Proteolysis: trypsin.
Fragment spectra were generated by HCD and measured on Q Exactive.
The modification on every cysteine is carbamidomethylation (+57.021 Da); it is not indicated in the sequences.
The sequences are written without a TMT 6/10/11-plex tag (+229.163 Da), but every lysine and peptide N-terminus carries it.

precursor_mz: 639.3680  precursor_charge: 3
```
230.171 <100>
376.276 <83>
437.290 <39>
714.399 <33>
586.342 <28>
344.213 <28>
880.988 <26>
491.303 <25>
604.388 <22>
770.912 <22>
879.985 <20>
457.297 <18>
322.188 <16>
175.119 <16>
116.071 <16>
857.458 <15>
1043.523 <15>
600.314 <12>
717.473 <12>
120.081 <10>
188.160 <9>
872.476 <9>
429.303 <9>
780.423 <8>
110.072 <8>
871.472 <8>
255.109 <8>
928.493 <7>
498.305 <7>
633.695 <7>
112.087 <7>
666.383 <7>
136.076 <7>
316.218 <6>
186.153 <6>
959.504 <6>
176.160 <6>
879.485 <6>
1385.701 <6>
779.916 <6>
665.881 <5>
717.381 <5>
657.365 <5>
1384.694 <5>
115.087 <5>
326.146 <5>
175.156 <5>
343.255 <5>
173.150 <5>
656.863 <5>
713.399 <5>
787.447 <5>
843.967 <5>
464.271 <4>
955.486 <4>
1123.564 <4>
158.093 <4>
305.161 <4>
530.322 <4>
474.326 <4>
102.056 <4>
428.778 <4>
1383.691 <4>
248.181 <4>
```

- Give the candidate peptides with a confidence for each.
  NLEQE(me)ADRLIDK
Assignment confidence: 90%

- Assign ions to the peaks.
  - imm E, 102.056
- imm R-NH3, 112.087
- tag ion, 230.171
- a1, 316.218
- b1, 344.213
- y1, 376.276
- y5-NH3 2+, 428.778
- a2, 429.303
- y5 2+, 437.290
- b2, 457.297
- y2, 491.303
- internal DRLI, 498.305
- y7 2+, 530.322
- b3, 586.342
- b8 2+, 600.314
- y3, 604.388
- parent-NH3 3+, 633.695
- b9 2+, 656.863
- y9-NH3 2+, 657.365
- y9 2+, 665.881
- y9 2+ iso1, 666.383
- b10 2+, 713.399
- b4, 714.399
- y4, 717.473
- b11 2+, 770.912
- b5, 857.458
- b6, 928.493
- b7, 1043.523

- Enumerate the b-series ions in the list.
  b1, b2, b3, b4, b5, b6, b7, b8, b9, b10 and b11.

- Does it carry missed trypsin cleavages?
  1, on the C-terminal side of R8.